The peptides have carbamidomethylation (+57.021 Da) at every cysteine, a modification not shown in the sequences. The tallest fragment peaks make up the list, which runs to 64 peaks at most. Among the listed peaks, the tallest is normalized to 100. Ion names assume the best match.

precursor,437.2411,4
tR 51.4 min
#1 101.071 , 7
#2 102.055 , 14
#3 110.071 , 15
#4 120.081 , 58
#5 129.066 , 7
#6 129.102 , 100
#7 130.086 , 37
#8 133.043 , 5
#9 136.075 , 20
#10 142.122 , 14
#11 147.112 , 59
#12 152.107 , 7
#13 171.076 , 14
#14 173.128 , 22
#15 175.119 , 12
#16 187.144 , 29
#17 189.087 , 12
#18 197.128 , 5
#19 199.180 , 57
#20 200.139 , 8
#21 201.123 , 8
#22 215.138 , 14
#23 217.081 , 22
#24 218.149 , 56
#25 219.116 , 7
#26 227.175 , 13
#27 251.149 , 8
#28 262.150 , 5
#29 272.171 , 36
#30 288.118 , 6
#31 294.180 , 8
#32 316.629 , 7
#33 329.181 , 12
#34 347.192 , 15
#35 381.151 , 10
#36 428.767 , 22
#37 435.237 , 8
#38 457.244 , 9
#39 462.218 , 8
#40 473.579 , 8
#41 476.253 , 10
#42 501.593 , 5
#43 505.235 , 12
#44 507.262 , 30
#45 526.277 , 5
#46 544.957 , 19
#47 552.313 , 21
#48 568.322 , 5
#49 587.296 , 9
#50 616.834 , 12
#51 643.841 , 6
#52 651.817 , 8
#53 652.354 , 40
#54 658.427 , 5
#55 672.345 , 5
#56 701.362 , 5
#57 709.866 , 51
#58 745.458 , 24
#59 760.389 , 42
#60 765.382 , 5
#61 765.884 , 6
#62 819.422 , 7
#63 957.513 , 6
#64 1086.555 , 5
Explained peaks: 147.112: y1 +K, 218.149: y2 +A, 347.192: y3 +E, 462.218: y4 +D, 819.422: y7 +PFI, 552.313: y9++ +KR, 616.834: y10++ +E, 652.354: y11++ +A, 435.237: y11+++, 709.866: y12++ +D, 473.579: y12+++, 760.389: y13++ +T, 507.262: y13+++, 544.957: y14+++ +L, 227.175: b2 +LL, 129.102: y1-H2O, 130.086: y1-NH3, 200.139: y2-H2O, 201.123: y2-NH3, 329.181: y3-H2O, 957.513: y8-H2O, 643.841: y11-NH3++, 199.180: a2, 187.144: int(LT-CO), 189.087: int(TD-CO), 197.128: int(LT-H2O), 215.138: int(LT), 217.081: int(TD), 288.118: int(TDA), 102.055: imm. E, 120.081: imm. F
Putative peptide: LLTDAEKRPFIDEAK (0.99)
Mods: none
Molecular formula: C78H128N20O25
Source protein: Transcription factor SOX-3 (SOX3, P41225)
Position in protein: 179-193
Organism: Homo sapiens
Precursor neutral mass: 1744.935 Da
Order not fixed by the main ion series: K7-R8, P9-I11

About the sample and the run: organism=Homo sapiens. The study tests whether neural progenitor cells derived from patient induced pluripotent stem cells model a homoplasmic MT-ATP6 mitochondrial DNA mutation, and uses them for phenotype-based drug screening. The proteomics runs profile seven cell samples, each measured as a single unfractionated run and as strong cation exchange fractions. Sample conditions: method: strong cation exchange fractionation; extract: strong cation exchange peptide fraction; fraction: SCX fraction X. Protease for the digest: trypsin. Acquired with HCD fragmentation.